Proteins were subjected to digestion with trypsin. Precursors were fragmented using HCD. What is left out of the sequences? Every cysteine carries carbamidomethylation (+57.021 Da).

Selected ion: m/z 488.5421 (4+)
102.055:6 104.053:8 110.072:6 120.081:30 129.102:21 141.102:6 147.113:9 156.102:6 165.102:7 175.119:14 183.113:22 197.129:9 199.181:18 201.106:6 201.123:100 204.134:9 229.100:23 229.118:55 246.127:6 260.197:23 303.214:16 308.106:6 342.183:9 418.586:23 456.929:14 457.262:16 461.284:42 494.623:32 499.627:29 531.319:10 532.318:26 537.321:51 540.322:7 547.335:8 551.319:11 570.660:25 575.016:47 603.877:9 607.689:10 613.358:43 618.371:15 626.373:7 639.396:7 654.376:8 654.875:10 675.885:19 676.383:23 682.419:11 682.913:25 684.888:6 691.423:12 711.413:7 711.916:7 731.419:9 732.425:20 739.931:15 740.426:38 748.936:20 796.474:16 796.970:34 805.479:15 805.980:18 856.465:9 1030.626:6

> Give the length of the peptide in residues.
Peptide length = 17 residues.

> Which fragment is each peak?
129.102 [y1-H2O], 147.113 [y1], 201.123 [a2], 229.118 [b2], 303.214 [y2], 461.284 [y12³⁺], 499.627 [y13³⁺], 531.319 [y4], 537.321 [y14³⁺], 547.335 [y9-NH3²⁺], 575.016 [y15³⁺], 603.877 [y10-NH3²⁺], 613.358 [y16³⁺], 639.396 [y11-NH3²⁺], 682.419 [y12-H2O²⁺], 682.913 [y12-NH3²⁺], 691.423 [y12²⁺], 739.931 [y13-H2O²⁺], 740.426 [y13-NH3²⁺], 748.936 [y13²⁺], 796.474 [y14-H2O²⁺], 796.970 [y14-NH3²⁺], 805.479 [y14²⁺], 805.980 [y14²⁺+i]

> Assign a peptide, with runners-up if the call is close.
IDILDSALLRPGRIDRK 0.99

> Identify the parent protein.
26S proteasome regulatory subunit 8 (PSMC5, P62195), residues 298 to 314.

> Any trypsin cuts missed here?
Yes, 2: after R13 and R16.